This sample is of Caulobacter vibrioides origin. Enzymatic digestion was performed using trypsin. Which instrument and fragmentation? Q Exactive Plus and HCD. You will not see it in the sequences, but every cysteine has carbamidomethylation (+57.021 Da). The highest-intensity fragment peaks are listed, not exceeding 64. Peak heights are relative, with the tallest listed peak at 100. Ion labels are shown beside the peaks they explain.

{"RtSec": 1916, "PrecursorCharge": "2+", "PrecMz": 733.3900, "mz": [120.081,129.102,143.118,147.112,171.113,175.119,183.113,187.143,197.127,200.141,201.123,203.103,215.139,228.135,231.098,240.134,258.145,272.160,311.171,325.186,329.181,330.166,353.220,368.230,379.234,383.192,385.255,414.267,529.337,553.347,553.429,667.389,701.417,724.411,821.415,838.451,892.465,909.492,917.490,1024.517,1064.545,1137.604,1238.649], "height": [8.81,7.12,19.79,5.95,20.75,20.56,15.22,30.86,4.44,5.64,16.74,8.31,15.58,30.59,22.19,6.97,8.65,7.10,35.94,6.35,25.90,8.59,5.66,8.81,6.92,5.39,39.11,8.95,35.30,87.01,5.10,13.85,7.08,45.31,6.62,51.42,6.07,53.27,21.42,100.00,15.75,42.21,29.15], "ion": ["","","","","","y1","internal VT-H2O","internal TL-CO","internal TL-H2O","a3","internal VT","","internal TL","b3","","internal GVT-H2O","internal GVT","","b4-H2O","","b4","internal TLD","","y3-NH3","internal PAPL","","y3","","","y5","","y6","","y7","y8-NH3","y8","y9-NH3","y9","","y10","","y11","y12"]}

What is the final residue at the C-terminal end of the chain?
R (arginine).

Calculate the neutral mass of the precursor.
The neutral mass is 1464.765 Da, from (m/z − 1.00728) × 2.

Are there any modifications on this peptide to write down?
No.

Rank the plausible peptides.
AGVTLDANGNPAPLR [0.99]

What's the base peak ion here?
m/z 1024.517 is due to y10, that is, the last 10 residues (DANGNPAPLR), charge 1+.

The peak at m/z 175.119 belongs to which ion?
m/z 175.119: y1, the last residue (R), charge 1+.

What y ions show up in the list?
y1, y3, y5, y6, y7, y8, y9, y10, y11 and y12.